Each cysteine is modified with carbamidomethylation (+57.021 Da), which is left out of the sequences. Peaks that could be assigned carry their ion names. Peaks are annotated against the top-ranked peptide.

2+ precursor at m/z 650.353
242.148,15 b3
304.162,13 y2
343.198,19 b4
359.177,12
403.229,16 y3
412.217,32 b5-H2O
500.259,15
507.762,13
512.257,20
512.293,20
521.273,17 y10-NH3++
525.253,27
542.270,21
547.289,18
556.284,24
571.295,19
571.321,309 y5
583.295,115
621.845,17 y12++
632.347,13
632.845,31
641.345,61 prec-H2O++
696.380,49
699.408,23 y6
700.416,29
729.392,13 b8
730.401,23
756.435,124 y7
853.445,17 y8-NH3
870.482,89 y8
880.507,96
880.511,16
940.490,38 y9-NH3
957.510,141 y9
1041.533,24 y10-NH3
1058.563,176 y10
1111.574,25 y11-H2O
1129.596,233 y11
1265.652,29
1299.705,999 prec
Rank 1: GIATSNGKPAVER (secure, 99%)
Share of listed intensity explained: 80%
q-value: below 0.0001
Precursor neutral mass: 1298.691 Da

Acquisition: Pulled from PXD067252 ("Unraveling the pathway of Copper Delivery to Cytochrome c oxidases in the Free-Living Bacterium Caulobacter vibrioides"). The sample analysed here came from Caulobacter vibrioides NA1000. The sample: strain: NA1000; material: whole cells. Cleaved with trypsin. Analysis was carried out on timsTOF Pro.